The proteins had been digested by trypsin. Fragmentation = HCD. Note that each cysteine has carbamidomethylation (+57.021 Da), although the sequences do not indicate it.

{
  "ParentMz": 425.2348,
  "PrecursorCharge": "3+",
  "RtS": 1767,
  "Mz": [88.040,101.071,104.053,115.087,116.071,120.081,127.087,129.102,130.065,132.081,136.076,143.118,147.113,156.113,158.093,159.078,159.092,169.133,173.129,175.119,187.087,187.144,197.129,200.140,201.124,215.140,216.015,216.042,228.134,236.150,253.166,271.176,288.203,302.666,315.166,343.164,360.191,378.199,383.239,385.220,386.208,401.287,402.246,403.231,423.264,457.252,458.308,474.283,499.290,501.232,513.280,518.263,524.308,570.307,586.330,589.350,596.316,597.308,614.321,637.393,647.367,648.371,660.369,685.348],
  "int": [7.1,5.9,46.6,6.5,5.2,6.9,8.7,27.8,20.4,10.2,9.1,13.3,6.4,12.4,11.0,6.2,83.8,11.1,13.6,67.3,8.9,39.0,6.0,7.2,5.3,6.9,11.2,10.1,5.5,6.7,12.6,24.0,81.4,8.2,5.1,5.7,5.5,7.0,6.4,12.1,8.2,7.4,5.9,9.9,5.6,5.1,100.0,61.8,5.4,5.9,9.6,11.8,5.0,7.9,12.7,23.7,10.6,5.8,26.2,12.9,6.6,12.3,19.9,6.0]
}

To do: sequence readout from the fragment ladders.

Precursor at m/z 425.2348 and 3+, hence neutral mass 1272.683 Da.

y series, read from the C-terminus, starting from water plus a proton (19.018):
y1 175.119: +156.101 = R
y2 288.203: +113.084 = L/I
y3 401.287: +113.084 = L/I
y4 458.308: +57.021 = G
y5 589.350: +131.042 = M
Gap between the last y ion and the whole peptide (MH+): 684.34 = an open gap

Stepping through the b ions from the N-terminus, beginning from a proton (1.007):
b2 200.140: +199.133 = a mass that would fit A + K
b3 315.166: +115.026 = D
b4 386.208: +71.042 = A
b5 499.290: +113.082 = L/I
b6 614.321: +115.031 = D
b7 685.348: +71.027 = A

Sequence with mass gaps: [199.133 Da]DALDAMGLLR. Any L could be I.

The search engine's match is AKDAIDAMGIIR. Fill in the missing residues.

AK weighs 199.132, for the gap of 199.133.
Its calculated mass is 1272.686 Da, and the precursor gives 1272.683.

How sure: 0.99
Interpreted peaks: 88.040: immonium D | 104.053: immonium M | 158.093: y1-NH3 | 175.119: y1 | 200.140: b2 | 271.176: y2-NH3 | 288.203: y2 | 315.166: b3 | 386.208: b4 | 401.287: y3 | 458.308: y4 | 499.290: b5 | 589.350: y5 | 614.321: b6 | 685.348: b7